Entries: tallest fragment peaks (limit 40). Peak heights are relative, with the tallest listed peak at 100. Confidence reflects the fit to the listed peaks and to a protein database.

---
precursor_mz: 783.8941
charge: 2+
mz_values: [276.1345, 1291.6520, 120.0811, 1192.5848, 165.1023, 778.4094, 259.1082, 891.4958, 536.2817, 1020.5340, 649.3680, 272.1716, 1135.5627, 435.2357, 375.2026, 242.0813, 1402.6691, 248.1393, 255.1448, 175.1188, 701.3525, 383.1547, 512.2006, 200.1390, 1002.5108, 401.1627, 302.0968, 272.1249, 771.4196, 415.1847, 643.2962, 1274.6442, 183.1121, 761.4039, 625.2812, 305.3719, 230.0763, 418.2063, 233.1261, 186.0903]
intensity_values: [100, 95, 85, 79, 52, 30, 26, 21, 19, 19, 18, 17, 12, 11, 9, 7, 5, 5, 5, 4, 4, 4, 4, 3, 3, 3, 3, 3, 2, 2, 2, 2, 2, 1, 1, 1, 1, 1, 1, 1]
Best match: FQVGDEIEITYPR (confidence 0.99)
Modifications: none
Error: +0.7 ppm
Matched intensity: 86%
Bonds covered: 11 of 12
Observed mass: 1565.774 Da
Residues the ladder does not order: F1-Q2
Fragment ions: 120.08 [imm. F], 175.12 [y1], 248.14 [a2], 255.14 [y2-NH3], 259.11 [b2-NH3], 272.12 [internal-VGD], 272.17 [y2], 276.13 [b2], 302.10 [internal-GDE], 375.20 [b3], 415.18 [internal-GDEI], 418.21 [y3-NH3], 435.24 [y3], 536.28 [y4], 649.37 [y5], 701.35 [y12-H2O²⁺], 778.41 [y6], 891.50 [y7], 1020.53 [y8], 1135.56 [y9], 1192.58 [y10], 1291.65 [y11]

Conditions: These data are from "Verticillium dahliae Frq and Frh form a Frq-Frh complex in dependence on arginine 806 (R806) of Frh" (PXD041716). Sampled organism(s): Verticillium dahliae JR2. Sample conditions: strain: JR2; material: mycelium; medium: simulated xylem medium; time: 2 days; extract: GFP pull-down eluate. The protein sample was treated with trypsin for digestion. The experiment used Q Exactive HF as its mass spectrometer. Fragment peaks have been charge-reduced to 1+ wherever their charge could be determined.